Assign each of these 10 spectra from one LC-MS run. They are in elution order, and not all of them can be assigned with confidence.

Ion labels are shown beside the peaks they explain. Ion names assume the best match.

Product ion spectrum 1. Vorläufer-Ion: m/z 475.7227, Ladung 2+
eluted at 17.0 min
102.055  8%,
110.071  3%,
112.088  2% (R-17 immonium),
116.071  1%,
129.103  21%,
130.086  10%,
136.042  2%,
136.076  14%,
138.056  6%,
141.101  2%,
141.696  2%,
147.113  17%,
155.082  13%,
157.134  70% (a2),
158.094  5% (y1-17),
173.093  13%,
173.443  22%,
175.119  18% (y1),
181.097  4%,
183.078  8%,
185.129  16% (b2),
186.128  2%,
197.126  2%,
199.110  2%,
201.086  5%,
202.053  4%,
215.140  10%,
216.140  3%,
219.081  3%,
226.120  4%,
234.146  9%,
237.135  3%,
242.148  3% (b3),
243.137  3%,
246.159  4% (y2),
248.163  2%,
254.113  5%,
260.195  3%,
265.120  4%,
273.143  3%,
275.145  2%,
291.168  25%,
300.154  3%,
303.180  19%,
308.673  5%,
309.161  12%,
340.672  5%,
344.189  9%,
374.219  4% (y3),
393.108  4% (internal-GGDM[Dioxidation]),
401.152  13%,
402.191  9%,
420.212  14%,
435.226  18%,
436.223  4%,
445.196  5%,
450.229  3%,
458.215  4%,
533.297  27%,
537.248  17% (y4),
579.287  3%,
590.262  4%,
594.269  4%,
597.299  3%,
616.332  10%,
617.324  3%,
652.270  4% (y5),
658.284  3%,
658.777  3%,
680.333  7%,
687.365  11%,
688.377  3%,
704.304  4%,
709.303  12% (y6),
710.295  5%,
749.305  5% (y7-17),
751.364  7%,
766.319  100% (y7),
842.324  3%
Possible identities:
  ALGGDM[Dioxidation]QAR (prob. 90%)
Chemical formula: C36H63N13O15S
Observed mass: 949.431 Da

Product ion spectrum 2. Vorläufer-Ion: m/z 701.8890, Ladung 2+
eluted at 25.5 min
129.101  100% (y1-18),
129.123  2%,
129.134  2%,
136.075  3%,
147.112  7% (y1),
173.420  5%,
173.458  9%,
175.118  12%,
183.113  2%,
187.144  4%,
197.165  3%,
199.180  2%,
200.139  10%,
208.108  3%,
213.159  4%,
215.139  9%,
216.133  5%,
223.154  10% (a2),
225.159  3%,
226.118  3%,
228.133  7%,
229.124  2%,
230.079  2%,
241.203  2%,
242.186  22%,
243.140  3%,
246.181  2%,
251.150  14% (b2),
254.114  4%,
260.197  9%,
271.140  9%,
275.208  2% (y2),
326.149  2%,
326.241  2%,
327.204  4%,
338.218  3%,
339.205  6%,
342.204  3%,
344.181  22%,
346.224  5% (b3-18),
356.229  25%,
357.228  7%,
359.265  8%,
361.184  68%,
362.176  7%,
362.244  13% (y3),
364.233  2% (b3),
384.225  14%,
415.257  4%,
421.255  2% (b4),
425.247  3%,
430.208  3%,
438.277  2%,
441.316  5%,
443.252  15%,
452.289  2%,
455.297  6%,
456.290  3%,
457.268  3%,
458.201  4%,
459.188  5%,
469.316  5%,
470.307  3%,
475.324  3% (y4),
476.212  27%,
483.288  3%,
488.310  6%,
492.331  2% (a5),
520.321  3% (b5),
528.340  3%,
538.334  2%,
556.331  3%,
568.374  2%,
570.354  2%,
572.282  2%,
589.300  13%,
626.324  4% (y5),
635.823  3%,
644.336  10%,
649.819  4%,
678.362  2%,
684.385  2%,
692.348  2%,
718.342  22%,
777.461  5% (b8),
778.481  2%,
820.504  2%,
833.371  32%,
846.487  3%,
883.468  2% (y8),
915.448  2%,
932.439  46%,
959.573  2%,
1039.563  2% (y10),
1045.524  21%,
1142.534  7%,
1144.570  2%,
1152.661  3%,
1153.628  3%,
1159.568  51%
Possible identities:
  HLLGVSAVC[Trioxidation]ISKK (prob. 40%)
Observed mass: 1401.763 Da

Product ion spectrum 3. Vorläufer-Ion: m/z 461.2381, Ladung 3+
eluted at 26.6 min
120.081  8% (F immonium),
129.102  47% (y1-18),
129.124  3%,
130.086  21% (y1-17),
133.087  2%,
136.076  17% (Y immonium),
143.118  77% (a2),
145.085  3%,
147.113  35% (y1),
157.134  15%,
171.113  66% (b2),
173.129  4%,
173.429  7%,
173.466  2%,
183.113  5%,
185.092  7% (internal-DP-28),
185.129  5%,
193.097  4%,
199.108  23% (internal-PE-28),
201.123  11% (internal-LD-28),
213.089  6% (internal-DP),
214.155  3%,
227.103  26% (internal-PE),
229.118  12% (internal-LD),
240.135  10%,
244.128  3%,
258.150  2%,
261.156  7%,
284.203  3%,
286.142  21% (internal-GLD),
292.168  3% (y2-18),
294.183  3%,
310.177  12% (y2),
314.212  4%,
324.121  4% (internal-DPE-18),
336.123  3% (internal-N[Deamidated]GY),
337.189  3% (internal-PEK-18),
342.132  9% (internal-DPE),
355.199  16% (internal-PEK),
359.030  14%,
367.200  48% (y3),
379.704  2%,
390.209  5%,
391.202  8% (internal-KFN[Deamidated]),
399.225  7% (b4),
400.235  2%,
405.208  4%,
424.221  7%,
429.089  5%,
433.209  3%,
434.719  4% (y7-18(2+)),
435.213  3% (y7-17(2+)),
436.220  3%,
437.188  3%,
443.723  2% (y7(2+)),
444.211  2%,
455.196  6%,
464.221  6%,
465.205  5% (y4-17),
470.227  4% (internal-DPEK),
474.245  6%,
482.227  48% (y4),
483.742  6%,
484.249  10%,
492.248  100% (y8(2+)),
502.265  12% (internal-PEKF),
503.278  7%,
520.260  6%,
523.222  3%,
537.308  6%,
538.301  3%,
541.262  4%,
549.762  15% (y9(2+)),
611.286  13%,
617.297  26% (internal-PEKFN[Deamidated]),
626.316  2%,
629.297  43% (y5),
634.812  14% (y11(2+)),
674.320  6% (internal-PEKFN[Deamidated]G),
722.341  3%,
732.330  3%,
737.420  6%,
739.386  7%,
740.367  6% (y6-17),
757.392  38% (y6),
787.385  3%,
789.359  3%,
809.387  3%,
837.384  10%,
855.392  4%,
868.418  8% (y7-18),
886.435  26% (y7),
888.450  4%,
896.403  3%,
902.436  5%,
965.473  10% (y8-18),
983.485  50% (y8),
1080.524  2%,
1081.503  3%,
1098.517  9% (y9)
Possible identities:
  LGLDPEKFN[Deamidated]GYK (prob. 99%)
Chemical formula: C64H96N14O20
Observed mass: 1380.692 Da

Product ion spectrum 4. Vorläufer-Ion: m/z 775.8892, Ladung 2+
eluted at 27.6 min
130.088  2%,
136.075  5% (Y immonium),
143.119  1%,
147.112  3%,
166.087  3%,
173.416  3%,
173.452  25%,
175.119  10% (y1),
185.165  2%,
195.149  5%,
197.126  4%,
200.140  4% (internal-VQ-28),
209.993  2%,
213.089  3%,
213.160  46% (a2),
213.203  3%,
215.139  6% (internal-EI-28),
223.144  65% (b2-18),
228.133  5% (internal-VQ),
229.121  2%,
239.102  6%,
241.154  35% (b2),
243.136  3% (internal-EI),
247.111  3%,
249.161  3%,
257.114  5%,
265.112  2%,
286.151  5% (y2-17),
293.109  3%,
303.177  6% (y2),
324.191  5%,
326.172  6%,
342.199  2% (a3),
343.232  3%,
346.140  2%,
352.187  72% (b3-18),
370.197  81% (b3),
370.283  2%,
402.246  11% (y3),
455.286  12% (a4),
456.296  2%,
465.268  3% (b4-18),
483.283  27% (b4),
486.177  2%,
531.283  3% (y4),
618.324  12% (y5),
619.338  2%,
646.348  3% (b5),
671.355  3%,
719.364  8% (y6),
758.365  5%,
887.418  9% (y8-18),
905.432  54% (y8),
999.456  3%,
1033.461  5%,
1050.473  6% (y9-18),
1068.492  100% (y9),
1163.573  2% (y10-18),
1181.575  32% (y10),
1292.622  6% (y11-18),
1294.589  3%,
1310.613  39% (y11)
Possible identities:
  [Delta:H(2)C(2)]-ITEIYEGTSEVQR (prob. 85%)
Observed mass: 1549.764 Da

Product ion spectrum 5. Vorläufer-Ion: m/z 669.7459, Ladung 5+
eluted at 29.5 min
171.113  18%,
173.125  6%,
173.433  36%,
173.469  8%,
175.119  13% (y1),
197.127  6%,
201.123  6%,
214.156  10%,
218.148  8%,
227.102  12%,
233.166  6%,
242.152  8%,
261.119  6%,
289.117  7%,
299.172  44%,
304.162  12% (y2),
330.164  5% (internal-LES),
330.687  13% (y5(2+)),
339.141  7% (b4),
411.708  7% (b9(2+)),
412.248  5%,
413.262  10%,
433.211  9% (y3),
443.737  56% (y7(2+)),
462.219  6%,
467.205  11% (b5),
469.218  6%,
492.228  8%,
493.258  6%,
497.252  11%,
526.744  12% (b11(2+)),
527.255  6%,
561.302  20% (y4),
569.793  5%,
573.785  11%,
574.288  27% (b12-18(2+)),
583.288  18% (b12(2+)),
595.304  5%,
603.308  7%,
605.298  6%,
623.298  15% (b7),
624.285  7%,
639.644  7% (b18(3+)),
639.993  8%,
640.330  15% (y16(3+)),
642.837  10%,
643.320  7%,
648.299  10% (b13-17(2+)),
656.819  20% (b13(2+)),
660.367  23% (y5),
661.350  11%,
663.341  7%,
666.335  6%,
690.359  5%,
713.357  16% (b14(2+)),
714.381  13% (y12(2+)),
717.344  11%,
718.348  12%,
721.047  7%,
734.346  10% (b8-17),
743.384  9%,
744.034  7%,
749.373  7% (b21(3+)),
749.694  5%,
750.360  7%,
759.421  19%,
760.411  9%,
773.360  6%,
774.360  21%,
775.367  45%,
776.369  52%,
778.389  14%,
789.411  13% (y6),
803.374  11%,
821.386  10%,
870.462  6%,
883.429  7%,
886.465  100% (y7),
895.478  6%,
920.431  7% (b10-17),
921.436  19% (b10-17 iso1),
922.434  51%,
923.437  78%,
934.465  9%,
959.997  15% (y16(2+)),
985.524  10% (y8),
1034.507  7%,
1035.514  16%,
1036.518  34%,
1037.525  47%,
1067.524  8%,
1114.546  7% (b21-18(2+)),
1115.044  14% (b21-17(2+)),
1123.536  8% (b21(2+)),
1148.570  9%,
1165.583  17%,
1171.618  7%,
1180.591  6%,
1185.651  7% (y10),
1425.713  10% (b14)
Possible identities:
  SGGHQGVKADDLFIPEHQLESIVPEVKEER at M+1 (prob. 50%)
  SGGHQGVKADDLFLPEHQLESIVPEVKEER at M+1 (prob. 50%)
The sequence fits with Ile and with Leu.
Observed mass: 3343.693 Da (M+1 peak)

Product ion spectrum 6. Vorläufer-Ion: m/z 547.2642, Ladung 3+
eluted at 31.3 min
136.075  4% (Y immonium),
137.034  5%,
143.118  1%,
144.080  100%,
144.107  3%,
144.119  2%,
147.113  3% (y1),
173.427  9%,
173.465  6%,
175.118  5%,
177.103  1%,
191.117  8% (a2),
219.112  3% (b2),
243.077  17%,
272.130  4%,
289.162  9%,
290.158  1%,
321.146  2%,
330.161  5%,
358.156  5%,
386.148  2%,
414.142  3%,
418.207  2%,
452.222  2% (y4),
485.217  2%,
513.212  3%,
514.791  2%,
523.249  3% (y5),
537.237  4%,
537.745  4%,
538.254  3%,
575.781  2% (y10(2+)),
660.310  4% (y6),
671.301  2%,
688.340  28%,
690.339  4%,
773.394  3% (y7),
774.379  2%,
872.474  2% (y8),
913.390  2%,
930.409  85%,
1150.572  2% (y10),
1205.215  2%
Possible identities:
  AFDGVDYVIHAAAM[Dioxidation]K (prob. 40%)
Observed mass: 1638.771 Da

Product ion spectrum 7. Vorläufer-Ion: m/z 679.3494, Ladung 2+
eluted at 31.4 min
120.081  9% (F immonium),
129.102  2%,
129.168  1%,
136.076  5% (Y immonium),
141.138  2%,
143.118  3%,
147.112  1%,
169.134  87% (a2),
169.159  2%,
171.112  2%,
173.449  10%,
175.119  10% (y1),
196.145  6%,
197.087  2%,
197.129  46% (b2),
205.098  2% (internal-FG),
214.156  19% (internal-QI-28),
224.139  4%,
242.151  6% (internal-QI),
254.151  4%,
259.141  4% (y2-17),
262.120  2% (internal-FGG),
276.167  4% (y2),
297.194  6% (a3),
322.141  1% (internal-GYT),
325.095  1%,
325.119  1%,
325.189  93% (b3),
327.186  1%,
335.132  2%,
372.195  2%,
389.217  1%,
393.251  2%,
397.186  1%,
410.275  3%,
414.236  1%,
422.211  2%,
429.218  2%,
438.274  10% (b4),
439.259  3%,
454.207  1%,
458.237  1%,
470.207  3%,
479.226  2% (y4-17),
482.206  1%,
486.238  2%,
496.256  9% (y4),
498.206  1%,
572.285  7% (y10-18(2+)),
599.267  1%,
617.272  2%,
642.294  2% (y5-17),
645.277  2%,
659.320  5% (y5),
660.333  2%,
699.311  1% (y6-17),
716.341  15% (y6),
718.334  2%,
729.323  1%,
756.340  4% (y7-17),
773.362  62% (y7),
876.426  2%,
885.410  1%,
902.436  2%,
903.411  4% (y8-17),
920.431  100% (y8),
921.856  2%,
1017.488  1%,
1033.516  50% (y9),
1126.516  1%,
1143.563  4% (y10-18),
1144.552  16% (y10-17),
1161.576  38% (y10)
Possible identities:
  [Delta:H(2)C(2)]-AVQIFGGYGYTR (prob. 85%)
Observed mass: 1356.684 Da

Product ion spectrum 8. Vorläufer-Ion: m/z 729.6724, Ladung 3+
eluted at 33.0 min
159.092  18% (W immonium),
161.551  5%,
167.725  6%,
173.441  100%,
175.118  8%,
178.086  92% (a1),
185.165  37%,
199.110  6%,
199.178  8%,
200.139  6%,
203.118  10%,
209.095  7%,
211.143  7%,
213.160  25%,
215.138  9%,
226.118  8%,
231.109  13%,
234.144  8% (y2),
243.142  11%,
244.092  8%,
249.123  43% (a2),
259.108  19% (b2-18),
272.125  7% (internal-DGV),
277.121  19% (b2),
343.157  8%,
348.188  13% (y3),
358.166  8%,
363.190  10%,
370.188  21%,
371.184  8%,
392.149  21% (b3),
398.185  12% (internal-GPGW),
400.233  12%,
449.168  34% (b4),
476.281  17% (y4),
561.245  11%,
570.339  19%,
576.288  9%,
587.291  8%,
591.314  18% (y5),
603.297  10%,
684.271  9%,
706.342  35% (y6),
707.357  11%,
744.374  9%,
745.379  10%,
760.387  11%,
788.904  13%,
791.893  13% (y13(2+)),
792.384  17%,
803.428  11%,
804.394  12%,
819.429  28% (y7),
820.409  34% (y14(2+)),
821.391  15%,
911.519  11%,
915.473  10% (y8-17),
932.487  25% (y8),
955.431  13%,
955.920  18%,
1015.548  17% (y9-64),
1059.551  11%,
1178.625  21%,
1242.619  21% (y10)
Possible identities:
  [Acetyl]-YADGVGPGWYM[Oxidation]LIDDKNSK (prob. 85%)
Chemical formula: C98H143N23O32S
Observed mass: 2185.995 Da

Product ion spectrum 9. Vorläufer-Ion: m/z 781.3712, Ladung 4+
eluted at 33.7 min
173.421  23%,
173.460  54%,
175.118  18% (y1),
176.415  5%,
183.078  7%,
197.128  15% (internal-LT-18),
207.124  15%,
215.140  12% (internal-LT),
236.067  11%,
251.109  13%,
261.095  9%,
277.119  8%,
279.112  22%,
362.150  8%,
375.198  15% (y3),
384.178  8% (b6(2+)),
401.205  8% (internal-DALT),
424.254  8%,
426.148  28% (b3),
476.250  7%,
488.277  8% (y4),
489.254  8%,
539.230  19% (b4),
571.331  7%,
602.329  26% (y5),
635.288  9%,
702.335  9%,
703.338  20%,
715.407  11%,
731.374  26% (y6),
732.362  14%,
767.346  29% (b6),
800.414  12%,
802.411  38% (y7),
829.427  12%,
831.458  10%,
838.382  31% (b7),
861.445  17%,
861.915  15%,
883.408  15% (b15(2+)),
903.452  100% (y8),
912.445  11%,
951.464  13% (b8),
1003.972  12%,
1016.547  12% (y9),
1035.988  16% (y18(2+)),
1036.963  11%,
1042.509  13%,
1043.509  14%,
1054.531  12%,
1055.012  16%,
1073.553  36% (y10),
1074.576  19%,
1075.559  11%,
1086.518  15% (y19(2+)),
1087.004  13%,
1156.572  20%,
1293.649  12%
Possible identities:
  [Acetyl]-DHMILDALTDAYHNIHM[Oxidation]GITAENIAER (prob. 80%)
Observed mass: 3121.456 Da

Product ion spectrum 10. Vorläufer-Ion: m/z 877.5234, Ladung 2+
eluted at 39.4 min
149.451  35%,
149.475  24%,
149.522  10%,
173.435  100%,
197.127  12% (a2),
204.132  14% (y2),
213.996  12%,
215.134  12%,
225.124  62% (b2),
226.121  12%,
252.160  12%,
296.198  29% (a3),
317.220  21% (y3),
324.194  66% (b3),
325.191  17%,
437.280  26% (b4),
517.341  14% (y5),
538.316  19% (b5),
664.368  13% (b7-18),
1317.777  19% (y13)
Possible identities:
  [Formyl]-VPVITGSITELVTVLGK (prob. 40%)
Observed mass: 1753.032 Da

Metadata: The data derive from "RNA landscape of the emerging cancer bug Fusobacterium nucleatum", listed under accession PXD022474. The sample was prepared from Fusobacterium nucleatum subsp. nucleatum ATCC 23726. The study maps the RNA landscape of Fusobacterium nucleatum and tests the regulatory sRNA FoxI by proteomics. Total protein or outer membrane fractions were analysed from bacteria carrying an empty vector, a FoxI overexpression plasmid, or a plasmid expressing the mutant FoxI-3C, with a gel region of interest analysed. Proteins were subjected to digestion with trypsin. These are HCD spectra acquired on Orbitrap Fusion.